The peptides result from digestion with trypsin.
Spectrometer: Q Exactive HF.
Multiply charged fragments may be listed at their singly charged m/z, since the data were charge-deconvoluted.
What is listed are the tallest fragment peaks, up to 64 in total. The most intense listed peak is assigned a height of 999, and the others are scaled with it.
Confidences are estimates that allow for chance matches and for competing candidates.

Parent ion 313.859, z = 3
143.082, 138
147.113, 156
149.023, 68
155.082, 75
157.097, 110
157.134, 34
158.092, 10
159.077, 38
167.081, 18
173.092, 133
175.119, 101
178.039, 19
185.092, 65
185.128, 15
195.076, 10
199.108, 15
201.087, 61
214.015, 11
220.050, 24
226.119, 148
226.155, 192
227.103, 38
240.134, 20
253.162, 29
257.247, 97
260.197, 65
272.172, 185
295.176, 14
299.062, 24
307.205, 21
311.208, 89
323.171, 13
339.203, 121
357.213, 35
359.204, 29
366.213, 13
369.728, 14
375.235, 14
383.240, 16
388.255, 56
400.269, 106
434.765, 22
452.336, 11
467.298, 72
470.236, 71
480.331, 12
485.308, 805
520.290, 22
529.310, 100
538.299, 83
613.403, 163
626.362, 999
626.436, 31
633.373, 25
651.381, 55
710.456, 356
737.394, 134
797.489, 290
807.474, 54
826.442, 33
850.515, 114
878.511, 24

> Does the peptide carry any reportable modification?
No.

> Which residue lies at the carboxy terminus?
Lysine (K).

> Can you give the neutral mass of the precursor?
That works out to 938.555 Da: (m/z − 1.00728) × 3.

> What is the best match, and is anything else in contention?
AASPKPGALK
Posterior probability: 99%

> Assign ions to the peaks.
143.08 -> b2+; 147.11 -> y1+; 226.12 -> int PGA; 260.20 -> y2+; 307.21 -> y6++; 339.20 -> int PGAL; 388.26 -> y4+; 434.77 -> y9++; 485.31 -> y5+; 613.40 -> y6+; 710.46 -> y7+; 797.49 -> y8+; 850.52 -> y9-H2O+